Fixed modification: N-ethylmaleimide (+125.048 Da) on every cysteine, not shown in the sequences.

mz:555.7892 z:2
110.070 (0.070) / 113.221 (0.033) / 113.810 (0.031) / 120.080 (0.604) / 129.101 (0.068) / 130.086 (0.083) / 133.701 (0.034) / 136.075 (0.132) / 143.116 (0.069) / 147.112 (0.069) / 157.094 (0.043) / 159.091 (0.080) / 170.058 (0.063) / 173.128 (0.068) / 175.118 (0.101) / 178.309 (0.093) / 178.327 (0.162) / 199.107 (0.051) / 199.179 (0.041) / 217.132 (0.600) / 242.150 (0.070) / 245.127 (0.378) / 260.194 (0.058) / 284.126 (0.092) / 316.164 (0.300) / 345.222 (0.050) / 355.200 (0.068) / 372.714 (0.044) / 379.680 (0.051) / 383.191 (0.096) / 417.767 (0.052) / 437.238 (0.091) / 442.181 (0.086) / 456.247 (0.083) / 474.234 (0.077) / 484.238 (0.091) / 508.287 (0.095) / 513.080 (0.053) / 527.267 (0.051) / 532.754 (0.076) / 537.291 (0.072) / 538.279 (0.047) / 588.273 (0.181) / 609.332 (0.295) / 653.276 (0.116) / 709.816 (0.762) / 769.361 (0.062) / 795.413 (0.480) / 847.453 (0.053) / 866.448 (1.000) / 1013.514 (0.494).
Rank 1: PFAWTYVAR
Estimated confidence: 0.99
Other contenders: n/a
Formula: C55H75N13O12
Theoretical neutral mass: 1109.5658 Da
Precursor error: -1.8 ppm
Explained intensity: 57%
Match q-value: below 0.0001
Taxon: Rhodotorula toruloides
Order taken from the database: V7-A8
Matched peaks:
110.070 (0.070) (none) / 113.221 (0.033) (none) / 113.810 (0.031) (none) / 120.080 (0.604) (F immonium) / 129.101 (0.068) (none) / 130.086 (0.083) (none) / 133.701 (0.034) (none) / 136.075 (0.132) (Y immonium) / 143.116 (0.069) (none) / 147.112 (0.069) (none) / 157.094 (0.043) (none) / 159.091 (0.080) (W immonium) / 170.058 (0.063) (none) / 173.128 (0.068) (none) / 175.118 (0.101) (y1) / 178.309 (0.093) (none) / 178.327 (0.162) (none) / 199.107 (0.051) (none) / 199.179 (0.041) (none) / 217.132 (0.600) (a2) / 242.150 (0.070) (none) / 245.127 (0.378) (b2) / 260.194 (0.058) (none) / 284.126 (0.092) (none) / 316.164 (0.300) (b3) / 345.222 (0.050) (y3) / 355.200 (0.068) (none) / 372.714 (0.044) (none) / 379.680 (0.051) (none) / 383.191 (0.096) (none) / 417.767 (0.052) (none) / 437.238 (0.091) (none) / 442.181 (0.086) (none) / 456.247 (0.083) (none) / 474.234 (0.077) (none) / 484.238 (0.091) (none) / 508.287 (0.095) (y4) / 513.080 (0.053) (none) / 527.267 (0.051) (none) / 532.754 (0.076) (none) / 537.291 (0.072) (none) / 538.279 (0.047) (none) / 588.273 (0.181) (none) / 609.332 (0.295) (y5) / 653.276 (0.116) (none) / 709.816 (0.762) (none) / 769.361 (0.062) (none) / 795.413 (0.480) (y6) / 847.453 (0.053) (none) / 866.448 (1.000) (y7) / 1013.514 (0.494) (y8).

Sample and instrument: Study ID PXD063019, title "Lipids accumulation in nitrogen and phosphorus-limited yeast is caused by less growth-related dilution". Species in the dataset: Yarrowia lipolytica and Rhodotorula toruloides. Sample details: strain: IFO0880; material: cells; method: label-free data-dependent acquisition, Orbitrap Fusion Lumos. Protein digestion was performed with trypsin. The fragmentation method was HCD.